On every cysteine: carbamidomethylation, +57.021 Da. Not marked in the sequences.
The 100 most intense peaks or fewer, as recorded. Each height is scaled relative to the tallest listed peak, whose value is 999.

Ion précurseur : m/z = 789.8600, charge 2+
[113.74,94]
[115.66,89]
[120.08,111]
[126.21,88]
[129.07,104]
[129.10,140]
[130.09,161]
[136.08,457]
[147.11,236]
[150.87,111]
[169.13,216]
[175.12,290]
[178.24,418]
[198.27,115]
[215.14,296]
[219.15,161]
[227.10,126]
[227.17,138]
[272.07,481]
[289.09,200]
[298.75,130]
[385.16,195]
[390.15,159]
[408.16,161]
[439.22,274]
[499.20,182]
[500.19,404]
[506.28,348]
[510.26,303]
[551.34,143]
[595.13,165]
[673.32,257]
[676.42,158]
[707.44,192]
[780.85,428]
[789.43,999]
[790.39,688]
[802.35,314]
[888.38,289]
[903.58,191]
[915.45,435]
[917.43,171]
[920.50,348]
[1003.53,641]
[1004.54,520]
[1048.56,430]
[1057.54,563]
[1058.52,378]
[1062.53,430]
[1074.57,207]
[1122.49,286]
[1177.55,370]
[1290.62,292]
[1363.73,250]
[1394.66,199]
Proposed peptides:
* QCLDFLEYAYEK (confidence 99%)
Modifications: only the fixed ones; Chemical formula: C72H103N15O23S; Precursor error: -1.1 ppm
Assigned peaks: 272.07 b2-17, 136.08 Imm-Y, 915.45 y7, 1062.53 y8, 780.85 prec-18^2+, 500.19 b4-17, 1177.55 y9, 802.35 y6, 510.26 y4, 1290.62 y10, 888.38 b7-18, 1122.49 b9-18, 439.22 y3, 673.32 y5, 147.11 y1, 289.09 b2, 385.16 b3-17, 499.20 b4-18, 130.09 y1-17, 129.10 y1-18, 120.08 Imm-F

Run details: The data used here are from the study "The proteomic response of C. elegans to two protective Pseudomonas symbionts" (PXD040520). The sample was prepared from Caenorhabditis elegans. Experimental condition: material: whole body; genotype: wild type; treatment: Escherichia coli OP50 (control); time: 12 h post L4 (young adult); medium: peptone-free medium plates. Protease: trypsin. Precursors were fragmented using HCD; instrument: Orbitrap Fusion Lumos.